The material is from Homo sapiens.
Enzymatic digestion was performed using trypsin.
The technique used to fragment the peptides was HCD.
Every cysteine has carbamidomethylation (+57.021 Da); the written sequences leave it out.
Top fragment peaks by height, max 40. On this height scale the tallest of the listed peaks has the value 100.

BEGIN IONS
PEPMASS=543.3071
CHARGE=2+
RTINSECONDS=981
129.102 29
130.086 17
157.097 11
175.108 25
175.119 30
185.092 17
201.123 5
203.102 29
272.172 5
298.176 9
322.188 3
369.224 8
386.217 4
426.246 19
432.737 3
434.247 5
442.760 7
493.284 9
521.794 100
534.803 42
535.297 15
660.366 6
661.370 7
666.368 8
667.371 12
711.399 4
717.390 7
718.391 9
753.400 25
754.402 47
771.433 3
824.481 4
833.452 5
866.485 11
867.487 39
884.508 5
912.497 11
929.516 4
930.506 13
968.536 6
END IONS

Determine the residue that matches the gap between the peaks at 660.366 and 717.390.
Here the gap is 57.024, a match for glycine (G) with its residue mass of 57.021.

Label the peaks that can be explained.
y(1) (175.119), y(2) (272.172), y(3) (369.224), y(4) (426.246), b(2) (203.102), b(6) (660.366), b(7) (717.390), y(6)-NH3 (666.368), y(7)-NH3 (753.400), y(8)-NH3 (866.485), b(2)-H2O (185.092), b(3)-H2O (298.176), a(2) (175.108)

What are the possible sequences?
TTLSTRGPPR (0.99)

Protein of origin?
Eukaryotic translation initiation factor 4 gamma 1 (EIF4G1, Q04637), residues 676 to 685.

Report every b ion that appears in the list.
b2, b6 and b7.

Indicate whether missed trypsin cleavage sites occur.
The count is 1, after R6.